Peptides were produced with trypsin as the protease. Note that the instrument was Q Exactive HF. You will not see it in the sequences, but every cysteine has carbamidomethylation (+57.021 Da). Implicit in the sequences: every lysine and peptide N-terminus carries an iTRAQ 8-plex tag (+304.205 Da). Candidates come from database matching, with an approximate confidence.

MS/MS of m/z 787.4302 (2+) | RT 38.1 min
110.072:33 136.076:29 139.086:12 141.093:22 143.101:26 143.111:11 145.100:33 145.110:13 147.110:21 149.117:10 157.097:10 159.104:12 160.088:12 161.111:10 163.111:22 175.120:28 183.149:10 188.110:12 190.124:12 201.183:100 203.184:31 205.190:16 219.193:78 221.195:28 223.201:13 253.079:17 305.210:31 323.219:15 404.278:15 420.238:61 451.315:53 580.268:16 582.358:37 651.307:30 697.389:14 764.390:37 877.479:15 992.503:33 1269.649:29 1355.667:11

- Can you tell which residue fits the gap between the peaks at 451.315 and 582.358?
  The peaks are 131.043 apart, matching methionine (M) with residue mass 131.040.

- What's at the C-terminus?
  Lysine, i.e. K.

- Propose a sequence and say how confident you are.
  DCALIDMK
Estimated probability: 0.99
Alternative assignments: none

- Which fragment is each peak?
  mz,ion
451.315,y1
582.358,y2
697.389,y3
420.238,b1
580.268,b2
651.307,b3
764.390,b4
877.479,b5
992.503,b6
305.210,tag ion

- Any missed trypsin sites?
  No missed cleavages.

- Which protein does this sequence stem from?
  Putative multifunctional protein ADE2-like (C7M84_015148, A0A423SRF1), residues 219 to 226; the same sequence is also encoded elsewhere (other genes: 1).

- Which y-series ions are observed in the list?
  y1, y2 and y3.